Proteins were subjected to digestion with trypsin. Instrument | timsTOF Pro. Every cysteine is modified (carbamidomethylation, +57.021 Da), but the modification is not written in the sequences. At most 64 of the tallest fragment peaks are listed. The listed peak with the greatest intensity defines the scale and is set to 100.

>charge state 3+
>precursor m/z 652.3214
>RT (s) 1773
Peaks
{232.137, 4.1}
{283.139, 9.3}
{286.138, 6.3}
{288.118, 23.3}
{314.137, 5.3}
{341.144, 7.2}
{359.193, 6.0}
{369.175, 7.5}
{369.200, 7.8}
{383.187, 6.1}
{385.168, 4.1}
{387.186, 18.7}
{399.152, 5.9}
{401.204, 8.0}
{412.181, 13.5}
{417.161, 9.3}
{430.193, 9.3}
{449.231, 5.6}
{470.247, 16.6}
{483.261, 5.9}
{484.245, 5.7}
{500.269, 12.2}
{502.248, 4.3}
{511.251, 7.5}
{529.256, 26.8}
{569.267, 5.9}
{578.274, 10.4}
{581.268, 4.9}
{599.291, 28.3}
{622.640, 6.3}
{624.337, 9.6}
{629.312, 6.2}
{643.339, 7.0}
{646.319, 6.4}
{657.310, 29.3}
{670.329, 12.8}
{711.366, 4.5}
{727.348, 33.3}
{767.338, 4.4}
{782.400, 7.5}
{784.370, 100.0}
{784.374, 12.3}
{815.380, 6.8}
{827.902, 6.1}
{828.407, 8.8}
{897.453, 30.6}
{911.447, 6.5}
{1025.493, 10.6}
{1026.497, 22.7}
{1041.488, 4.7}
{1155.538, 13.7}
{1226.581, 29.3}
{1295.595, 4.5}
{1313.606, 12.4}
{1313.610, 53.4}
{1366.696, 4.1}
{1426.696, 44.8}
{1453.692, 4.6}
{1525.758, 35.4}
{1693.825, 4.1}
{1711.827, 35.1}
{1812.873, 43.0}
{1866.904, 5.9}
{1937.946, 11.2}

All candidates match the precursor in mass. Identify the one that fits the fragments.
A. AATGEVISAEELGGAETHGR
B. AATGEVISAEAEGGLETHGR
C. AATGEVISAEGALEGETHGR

A
A count of matched b and y ions gives 22 for A, 17 for B and 17 for C.

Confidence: 99%
Marked peaks:
ion	m/z
y_2	232.137
y_3	369.200
y_4	470.247
y_5	599.291
y_6	670.329
y_7	727.348
y_8	784.370
y_9	897.453
y_9++	449.231
y_10	1026.497
y_11	1155.538
y_11++	578.274
y_12	1226.581
y_13	1313.610
y_13++	657.310
y_14	1426.696
y_15	1525.758
y_16++	827.902
y_17	1711.827
y_18	1812.873
b_5	430.193
b_6	529.256
y_8-NH3	767.338
y_11-H2O++	569.267
y_13-H2O	1295.595
y_17-H2O	1693.825
b_4-H2O	283.139
b_5-H2O	412.181
b_6-H2O	511.251
b_7-H2O	624.337
b_8-H2O	711.366
b_9-H2O	782.400
b_10-H2O	911.447
parent-H2O+++	646.319
internal-GEV	286.138
internal-TGE	288.118
internal-TGEV	387.186
internal-ISAE	401.204
internal-SAEE	417.161
y_16++ 13C	828.407